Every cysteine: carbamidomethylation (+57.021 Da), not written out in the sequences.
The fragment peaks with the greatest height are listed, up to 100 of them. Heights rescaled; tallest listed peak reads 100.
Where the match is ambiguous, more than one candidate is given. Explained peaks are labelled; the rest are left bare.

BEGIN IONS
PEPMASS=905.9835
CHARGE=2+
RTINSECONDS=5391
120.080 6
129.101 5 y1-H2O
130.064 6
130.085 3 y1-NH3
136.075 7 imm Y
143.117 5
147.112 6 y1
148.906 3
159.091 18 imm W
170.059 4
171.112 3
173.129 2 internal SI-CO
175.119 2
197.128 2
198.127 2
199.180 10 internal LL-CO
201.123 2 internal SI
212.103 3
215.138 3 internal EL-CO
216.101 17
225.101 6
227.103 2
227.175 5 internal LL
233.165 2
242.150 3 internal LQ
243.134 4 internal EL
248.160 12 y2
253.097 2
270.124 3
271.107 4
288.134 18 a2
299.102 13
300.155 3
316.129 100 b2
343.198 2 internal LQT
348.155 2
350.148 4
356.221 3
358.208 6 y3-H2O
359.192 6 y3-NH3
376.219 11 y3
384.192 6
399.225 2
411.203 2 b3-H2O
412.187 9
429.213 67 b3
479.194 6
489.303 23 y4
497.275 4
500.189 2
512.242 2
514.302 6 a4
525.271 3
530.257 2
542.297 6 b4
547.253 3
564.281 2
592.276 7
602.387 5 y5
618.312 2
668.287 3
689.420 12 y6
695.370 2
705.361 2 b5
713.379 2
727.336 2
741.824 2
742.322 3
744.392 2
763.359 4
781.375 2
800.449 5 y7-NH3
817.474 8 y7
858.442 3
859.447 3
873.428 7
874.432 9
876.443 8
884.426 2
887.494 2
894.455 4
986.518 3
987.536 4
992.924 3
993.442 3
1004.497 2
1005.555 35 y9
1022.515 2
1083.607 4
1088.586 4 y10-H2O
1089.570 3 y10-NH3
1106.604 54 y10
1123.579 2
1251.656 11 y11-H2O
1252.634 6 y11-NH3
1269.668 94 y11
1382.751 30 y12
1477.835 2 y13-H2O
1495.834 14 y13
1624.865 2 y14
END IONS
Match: WELLYTTSQSILQTK
Match confidence: 0.50
Not ruled out: WELIYTTSQSILQTK (0.50)
Mass alone cannot separate the I and L versions.

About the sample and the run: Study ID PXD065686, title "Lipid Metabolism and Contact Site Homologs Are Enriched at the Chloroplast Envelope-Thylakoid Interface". The sample is from Lathyrus oleraceus. Conditions of this sample: material: chloroplast membrane fraction; extract: sucrose gradient membrane fraction, in-gel tryptic digest. Proteolysis: trypsin. Data were collected on Orbitrap Eclipse.